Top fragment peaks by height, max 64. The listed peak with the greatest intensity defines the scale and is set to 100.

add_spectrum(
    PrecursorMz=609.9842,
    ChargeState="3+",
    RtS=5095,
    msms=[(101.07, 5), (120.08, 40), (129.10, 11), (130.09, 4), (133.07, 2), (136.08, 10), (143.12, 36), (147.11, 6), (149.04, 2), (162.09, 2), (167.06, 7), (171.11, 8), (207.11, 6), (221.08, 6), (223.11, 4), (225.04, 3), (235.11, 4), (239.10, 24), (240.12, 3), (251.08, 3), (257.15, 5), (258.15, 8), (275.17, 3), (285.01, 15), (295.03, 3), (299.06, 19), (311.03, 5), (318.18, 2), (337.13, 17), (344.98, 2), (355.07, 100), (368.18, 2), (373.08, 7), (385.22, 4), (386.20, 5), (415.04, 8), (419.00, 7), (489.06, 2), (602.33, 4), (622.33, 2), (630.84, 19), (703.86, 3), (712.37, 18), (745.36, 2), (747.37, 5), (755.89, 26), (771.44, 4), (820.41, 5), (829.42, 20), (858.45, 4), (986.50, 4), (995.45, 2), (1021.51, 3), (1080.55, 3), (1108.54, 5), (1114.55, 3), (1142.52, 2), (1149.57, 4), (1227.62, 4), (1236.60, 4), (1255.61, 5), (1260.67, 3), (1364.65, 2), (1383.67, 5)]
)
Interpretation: GIFSYGFERPSAIQQK - 99%
Chemical formula: C84H126N22O24
Theoretical neutral mass: 1826.9315 Da
Mass error: -0.4 ppm
Share of listed intensity explained: 44%
Backbone bonds with an ion: 8 of 15
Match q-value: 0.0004
Peak assignments: 147.11 is y1, 275.17 is y2, 771.44 is y7, 602.33 is y10++, 1260.67 is y11, 630.84 is y11++, 712.37 is y12++, 755.89 is y13++, 829.42 is y14++, 171.11 is b2, 318.18 is b3, 130.09 is y1-NH3, 258.15 is y2-NH3, 385.22 is y3-H2O, 386.20 is y3-NH3, 622.33 is y11-NH3++, 703.86 is y12-NH3++, 747.37 is y13-NH3++, 820.41 is y14-H2O++, 143.12 is a2, 207.11 is internal FS-CO, 235.11 is internal FS, 120.08 is F immonium, 136.08 is Y immonium

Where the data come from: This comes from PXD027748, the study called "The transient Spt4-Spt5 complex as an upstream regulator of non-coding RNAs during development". The origin of the sample is Paramecium tetraurelia. Sample conditions: material: whole-cell extract; time: beginning of sexual cycle (meiosis); medium: WGP medium, then starved; extract: anti-FLAG immunoprecipitate. The digestion used trypsin. The mass spectrometer was Q Exactive.